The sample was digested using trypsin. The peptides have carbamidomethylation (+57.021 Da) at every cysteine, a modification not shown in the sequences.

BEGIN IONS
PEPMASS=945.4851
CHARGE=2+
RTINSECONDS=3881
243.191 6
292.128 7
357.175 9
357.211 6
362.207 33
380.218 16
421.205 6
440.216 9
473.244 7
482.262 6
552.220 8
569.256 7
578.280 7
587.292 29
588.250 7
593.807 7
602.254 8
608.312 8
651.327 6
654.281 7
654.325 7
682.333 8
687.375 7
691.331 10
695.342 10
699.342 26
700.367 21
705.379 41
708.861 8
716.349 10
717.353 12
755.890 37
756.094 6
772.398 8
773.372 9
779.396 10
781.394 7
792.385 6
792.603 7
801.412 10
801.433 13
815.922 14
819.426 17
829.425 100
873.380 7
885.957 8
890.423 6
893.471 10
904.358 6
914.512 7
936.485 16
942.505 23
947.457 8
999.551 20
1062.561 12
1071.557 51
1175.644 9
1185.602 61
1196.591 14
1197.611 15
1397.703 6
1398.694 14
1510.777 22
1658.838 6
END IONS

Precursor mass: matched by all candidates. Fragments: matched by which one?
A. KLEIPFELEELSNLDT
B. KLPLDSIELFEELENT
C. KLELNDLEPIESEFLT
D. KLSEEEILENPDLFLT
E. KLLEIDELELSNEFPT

Best fit: D
Matched b and y ion counts: 1 for A, 1 for B, 5 for C, 14 for D and 1 for E.

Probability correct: 0.99
Fragment annotation: y3 at 380.218; y6 at 705.379; y7 at 819.426; b5 at 587.292; b6 at 716.349; b7 at 829.425; b8 at 942.505; b9 at 1071.557; b10 at 1185.602; b12 at 1397.703; b12^2+ at 699.342; b13 at 1510.777; b13^2+ at 755.890; b15^2+ at 885.957; y3-18 at 362.207; y6-18 at 687.375; y7-18 at 801.412; a7 at 801.433; precursor-18^2+ at 936.485; int(LEN) at 357.175; int(NPDL) at 440.216